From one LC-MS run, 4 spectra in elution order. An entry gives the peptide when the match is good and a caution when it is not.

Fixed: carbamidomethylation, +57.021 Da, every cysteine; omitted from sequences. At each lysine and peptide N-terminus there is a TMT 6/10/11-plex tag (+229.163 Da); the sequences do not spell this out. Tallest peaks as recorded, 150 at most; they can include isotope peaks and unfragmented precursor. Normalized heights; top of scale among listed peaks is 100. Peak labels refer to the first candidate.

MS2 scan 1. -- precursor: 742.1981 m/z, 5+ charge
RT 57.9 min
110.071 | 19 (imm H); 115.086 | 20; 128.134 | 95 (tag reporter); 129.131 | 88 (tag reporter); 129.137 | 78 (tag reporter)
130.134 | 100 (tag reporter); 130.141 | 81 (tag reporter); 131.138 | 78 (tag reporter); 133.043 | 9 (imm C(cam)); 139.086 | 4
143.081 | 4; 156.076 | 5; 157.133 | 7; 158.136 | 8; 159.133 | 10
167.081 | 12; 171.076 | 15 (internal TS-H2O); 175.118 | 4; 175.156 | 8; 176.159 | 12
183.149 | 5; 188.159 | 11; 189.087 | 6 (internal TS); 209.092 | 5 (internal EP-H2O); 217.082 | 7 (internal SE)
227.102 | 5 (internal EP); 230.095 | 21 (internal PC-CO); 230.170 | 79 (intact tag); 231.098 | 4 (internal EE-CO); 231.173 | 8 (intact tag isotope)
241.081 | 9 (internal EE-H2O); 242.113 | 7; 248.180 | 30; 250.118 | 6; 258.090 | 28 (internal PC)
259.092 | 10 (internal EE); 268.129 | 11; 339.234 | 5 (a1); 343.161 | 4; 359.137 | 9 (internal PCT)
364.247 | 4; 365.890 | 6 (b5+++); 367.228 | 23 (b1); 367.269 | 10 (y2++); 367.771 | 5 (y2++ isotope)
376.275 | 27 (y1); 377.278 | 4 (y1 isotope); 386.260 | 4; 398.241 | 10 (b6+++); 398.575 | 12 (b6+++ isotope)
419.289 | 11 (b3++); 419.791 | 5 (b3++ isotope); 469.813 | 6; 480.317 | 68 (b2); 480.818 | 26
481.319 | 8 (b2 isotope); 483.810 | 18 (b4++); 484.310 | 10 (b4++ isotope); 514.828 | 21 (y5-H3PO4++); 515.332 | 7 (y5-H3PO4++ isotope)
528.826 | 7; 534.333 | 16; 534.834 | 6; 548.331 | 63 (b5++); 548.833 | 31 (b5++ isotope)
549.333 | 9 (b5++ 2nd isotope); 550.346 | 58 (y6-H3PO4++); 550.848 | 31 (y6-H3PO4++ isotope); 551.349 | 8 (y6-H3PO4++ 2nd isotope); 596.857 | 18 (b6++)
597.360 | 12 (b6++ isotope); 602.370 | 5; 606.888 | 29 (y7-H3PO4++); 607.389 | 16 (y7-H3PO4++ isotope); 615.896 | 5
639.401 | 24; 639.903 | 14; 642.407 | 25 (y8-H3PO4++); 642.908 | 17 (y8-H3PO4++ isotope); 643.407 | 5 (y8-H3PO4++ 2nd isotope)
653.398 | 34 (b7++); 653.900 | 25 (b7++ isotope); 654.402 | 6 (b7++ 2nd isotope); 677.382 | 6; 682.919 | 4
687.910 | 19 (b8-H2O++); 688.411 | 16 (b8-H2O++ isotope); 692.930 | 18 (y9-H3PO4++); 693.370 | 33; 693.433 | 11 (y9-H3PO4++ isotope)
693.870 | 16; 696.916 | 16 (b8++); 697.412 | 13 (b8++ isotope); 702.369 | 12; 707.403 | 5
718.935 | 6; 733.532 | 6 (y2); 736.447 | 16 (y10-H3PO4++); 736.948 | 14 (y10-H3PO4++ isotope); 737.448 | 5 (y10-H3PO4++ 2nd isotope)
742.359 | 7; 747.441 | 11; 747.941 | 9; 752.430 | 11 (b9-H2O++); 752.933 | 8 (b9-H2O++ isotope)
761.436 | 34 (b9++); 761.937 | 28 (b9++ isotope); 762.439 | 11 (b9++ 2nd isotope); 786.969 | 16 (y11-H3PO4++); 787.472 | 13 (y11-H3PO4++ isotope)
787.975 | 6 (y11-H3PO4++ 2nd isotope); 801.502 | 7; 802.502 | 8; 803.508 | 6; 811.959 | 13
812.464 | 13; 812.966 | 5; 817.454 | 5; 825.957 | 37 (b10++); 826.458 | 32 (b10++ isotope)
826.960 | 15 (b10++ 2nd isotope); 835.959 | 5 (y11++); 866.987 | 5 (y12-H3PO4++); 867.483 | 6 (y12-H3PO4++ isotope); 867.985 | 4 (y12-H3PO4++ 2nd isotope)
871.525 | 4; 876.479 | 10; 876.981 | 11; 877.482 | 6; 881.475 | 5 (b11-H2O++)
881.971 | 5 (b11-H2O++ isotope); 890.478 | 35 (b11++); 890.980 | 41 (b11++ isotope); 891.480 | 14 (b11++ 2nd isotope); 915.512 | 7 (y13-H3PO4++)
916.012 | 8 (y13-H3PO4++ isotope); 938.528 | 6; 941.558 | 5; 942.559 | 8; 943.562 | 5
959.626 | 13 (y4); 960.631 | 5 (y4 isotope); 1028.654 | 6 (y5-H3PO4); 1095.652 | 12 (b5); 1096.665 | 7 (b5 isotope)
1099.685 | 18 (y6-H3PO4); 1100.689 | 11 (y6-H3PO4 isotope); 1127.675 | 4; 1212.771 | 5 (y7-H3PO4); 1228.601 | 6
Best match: HIKEEPLSEEEPCTSTAIAS[Phospho]PEKK
Match confidence: 0.99
Protein: Nucleolar protein 58 (NOP58, Q9Y2X3)
Position in protein: 495-518
Order not fixed by the main ion series: P12-C13, T14-S20, P21-E22

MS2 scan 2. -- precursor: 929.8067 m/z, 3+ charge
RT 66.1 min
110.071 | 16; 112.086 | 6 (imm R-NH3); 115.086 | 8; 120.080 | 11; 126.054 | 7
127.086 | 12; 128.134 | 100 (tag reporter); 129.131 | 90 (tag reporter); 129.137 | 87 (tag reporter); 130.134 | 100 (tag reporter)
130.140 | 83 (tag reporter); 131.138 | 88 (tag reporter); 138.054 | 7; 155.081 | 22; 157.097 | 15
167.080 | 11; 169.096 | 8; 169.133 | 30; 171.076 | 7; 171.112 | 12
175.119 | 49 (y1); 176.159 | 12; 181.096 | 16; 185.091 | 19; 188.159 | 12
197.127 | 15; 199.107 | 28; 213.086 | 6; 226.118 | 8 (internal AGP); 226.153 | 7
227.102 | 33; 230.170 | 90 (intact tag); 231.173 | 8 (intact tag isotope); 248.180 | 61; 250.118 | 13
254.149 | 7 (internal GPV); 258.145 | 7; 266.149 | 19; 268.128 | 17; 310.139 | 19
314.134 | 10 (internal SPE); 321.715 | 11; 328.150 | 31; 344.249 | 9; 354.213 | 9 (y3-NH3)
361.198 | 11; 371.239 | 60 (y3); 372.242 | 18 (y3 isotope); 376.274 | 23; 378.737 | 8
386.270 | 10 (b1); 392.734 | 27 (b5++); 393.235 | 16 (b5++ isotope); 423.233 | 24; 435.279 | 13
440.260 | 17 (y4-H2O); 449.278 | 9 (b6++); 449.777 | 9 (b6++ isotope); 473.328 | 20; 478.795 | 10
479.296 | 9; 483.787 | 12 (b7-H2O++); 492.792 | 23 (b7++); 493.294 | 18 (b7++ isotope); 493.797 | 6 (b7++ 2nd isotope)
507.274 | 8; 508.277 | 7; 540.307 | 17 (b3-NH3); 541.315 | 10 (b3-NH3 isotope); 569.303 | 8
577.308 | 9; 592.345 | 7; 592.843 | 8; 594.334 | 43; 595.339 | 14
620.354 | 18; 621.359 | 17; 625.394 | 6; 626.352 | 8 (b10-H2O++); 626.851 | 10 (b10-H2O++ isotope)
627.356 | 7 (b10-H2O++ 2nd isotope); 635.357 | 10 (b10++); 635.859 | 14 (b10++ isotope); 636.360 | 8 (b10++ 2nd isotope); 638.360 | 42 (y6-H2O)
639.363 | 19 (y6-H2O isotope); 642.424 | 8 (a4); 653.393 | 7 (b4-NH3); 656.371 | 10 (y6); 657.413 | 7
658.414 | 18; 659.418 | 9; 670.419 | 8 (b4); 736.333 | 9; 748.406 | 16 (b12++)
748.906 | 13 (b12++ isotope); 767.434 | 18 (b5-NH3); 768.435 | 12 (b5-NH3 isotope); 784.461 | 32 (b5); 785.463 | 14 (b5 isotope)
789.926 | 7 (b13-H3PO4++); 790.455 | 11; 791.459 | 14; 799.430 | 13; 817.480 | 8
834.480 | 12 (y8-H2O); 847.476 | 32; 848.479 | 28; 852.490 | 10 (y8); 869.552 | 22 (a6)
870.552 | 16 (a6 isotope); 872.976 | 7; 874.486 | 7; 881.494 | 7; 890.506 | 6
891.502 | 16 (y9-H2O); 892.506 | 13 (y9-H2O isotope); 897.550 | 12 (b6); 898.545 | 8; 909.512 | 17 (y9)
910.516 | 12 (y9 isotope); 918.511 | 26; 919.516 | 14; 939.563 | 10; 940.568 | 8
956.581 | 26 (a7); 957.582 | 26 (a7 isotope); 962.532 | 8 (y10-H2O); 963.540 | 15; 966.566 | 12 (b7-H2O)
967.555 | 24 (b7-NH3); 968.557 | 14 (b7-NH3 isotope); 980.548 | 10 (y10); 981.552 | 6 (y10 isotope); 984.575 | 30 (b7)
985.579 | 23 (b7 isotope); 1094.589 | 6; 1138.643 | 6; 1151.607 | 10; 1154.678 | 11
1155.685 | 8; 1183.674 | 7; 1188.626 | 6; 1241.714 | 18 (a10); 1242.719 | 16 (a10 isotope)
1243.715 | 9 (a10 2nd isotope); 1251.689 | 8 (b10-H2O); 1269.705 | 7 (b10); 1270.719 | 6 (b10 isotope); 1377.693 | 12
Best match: RGNLNLSPTSPET[Phospho]MAGPVPTSPVR
Match confidence: 0.50
Lower-ranked matches: RGNLNLSPTSPETMAGPVPTS[Phospho]PVR 0.40; RGNLNLSPTS[Phospho]PETMAGPVPTSPVR 0.05
Localization is not certain.
Protein: Intermembrane lipid transfer protein VPS13B (VPS13B, Q7Z7G8)
Position in protein: 1243-1266

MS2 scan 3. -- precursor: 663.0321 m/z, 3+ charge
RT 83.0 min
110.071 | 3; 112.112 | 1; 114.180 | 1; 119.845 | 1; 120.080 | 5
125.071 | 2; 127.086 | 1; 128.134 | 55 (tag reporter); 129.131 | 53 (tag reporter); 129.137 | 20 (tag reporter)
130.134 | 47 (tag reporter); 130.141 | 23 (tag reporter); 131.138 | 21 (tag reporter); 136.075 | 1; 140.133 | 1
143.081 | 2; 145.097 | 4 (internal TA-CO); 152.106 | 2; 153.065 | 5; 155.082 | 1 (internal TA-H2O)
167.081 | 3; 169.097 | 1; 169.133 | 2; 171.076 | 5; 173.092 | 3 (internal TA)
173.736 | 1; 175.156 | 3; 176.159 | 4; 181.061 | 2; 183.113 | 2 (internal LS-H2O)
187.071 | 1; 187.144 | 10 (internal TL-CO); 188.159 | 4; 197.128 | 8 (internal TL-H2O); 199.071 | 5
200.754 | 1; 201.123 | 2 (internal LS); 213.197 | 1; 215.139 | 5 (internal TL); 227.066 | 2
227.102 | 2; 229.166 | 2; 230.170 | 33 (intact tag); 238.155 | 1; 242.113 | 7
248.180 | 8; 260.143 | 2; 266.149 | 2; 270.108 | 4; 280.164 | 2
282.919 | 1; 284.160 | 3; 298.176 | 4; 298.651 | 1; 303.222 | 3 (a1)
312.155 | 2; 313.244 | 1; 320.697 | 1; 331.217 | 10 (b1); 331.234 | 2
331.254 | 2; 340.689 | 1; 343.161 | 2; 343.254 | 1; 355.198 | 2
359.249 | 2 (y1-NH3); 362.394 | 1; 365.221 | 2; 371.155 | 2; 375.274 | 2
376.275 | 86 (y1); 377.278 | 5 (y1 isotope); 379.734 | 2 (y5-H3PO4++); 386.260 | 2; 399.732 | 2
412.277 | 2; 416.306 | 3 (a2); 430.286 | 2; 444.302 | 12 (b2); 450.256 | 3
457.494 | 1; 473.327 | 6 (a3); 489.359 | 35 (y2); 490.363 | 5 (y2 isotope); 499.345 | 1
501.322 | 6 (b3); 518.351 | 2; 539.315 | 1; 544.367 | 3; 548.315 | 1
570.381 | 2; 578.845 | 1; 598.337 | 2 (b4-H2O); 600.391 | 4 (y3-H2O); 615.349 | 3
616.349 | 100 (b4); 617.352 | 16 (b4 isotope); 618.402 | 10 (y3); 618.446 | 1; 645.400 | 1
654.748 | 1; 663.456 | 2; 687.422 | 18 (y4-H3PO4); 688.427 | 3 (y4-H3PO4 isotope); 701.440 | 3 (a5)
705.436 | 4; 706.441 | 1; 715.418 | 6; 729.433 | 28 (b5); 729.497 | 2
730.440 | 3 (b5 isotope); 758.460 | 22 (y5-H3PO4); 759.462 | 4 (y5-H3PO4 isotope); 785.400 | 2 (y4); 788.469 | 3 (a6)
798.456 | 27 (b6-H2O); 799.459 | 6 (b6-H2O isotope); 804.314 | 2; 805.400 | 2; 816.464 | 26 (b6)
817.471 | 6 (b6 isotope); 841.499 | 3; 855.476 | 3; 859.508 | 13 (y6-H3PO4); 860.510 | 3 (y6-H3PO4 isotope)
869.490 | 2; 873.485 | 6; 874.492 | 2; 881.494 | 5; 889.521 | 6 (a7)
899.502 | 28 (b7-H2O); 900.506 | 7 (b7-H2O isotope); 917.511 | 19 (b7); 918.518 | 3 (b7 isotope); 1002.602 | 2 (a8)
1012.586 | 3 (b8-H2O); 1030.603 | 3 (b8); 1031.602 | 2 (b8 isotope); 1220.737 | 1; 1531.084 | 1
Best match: TIGDLSTLTAS[Phospho]EIK
Match confidence: 0.98
Protein: Telomere-associated protein RIF1 (RIF1, Q5UIP0)
Position in protein: 2329-2342
Order not fixed by the main ion series: T9-A10

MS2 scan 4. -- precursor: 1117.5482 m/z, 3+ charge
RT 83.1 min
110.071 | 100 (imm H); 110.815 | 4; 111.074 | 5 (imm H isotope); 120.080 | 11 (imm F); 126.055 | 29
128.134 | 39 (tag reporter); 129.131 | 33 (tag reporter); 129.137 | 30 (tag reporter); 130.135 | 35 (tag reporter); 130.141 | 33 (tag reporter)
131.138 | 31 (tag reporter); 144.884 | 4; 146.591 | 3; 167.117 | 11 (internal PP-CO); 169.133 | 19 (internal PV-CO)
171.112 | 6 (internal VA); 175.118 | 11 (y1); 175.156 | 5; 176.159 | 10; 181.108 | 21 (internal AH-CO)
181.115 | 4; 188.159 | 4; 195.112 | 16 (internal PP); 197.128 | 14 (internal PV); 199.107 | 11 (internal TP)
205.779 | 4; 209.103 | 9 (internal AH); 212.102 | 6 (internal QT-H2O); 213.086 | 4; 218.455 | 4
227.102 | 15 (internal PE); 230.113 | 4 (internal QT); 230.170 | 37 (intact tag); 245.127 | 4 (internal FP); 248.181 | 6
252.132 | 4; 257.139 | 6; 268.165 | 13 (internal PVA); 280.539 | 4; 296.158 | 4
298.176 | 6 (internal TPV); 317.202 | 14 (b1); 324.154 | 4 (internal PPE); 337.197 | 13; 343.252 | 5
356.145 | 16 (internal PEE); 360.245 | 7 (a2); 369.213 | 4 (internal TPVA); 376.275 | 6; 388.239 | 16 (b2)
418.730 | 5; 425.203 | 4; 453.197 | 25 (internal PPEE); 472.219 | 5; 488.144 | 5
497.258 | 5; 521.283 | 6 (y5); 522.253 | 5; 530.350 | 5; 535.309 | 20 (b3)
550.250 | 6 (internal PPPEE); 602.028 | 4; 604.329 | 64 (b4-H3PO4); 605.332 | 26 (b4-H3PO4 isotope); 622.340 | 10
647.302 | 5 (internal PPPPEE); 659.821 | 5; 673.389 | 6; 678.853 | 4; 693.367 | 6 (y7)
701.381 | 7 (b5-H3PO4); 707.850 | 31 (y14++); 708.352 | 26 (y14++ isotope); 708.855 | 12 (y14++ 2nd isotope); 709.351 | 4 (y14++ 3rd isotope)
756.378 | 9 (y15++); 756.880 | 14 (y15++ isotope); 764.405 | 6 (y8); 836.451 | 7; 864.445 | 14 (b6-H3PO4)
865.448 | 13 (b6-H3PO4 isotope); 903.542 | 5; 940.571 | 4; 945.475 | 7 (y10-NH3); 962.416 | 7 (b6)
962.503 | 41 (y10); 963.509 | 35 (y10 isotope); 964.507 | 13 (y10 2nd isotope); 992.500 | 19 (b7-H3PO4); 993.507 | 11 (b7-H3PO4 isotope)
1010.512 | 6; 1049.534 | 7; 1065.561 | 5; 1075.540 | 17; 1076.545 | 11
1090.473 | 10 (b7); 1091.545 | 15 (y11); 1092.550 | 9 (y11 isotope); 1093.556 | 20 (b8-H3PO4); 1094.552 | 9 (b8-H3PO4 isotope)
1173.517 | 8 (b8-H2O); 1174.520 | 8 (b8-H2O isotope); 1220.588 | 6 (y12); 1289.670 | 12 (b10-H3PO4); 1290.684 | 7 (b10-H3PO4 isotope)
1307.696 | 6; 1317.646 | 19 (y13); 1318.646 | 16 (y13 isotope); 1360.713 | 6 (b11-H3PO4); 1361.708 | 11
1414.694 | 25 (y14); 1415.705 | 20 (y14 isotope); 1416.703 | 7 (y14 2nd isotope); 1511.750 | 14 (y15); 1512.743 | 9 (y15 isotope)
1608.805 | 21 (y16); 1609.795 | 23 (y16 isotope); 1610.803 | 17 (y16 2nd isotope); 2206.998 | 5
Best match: SAFS[Phospho]PYQTPVAHFPPPPEEPTATAAFGAR
Match confidence: 0.90
Protein: Histone-lysine N-methyltransferase SETD1B (SETD1B, Q9UPS6)
Position in protein: 395-423
Order not fixed by the main ion series: S4-Y6, T8-F13, P20-T21, T23-A24, A25-A28

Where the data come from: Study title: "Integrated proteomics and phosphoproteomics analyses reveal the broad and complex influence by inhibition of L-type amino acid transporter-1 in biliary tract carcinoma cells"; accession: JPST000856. organism=Homo sapiens. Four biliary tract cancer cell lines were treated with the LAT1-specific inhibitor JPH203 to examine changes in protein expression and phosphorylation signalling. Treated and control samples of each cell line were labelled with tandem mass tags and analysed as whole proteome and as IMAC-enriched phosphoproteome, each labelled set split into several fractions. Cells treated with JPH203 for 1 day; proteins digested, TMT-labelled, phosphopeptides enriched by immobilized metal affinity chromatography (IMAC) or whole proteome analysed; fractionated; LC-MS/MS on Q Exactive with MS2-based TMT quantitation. Recorded for this sample: strain: KKU-213; material: biliary tract cancer cells; extract: IMAC phosphopeptide enrichment. Enzyme used for proteolysis: trypsin. Spectrometer: Q Exactive.